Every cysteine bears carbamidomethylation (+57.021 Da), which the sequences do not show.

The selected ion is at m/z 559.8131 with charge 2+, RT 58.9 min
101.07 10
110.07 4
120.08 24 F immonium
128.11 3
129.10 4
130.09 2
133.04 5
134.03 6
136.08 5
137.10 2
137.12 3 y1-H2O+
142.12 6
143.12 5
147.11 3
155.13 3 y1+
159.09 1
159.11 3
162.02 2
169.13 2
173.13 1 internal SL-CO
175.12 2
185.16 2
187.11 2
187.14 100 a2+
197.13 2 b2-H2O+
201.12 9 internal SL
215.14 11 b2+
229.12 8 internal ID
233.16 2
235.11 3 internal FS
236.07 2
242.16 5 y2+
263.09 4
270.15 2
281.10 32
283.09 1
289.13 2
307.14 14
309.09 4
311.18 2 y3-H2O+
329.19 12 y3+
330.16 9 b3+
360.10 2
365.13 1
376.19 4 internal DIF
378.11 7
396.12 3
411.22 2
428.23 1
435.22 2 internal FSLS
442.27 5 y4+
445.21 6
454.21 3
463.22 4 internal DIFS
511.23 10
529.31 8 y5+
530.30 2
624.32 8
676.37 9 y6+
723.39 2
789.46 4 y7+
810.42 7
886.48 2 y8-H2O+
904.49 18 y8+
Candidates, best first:
1. TIDIFSLSSK[Label:13C(6)15N(2)] - 99%
Modifications: a heavy SILAC label on K10; Formula: C44[13C]6H83N9[15N]2O17; Precursor error: +0.5 ppm; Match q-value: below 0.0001; Organism: Homo sapiens; Neutral mass: 1117.612 Da; Stretches of unproven order: T1-I2

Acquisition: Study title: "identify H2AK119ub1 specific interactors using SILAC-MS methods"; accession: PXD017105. Sampled organism(s): Homo sapiens. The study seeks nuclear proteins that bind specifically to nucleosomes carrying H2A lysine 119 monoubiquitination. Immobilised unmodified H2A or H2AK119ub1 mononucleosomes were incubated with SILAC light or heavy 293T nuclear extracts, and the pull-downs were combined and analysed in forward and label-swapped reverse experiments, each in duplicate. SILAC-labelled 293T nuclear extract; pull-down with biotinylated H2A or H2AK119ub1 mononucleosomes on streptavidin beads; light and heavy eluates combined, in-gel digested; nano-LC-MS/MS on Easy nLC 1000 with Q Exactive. Sample details: strain: HEK293T; material: nuclear extract pull-down; extract: mononucleosome pull-down, in-gel digest; bait: H2AK119ub1 mononucleosome and unmodified H2A mononucleosome mixed. Proteins were digested with trypsin. How were the spectra acquired? On Q Exactive, using HCD.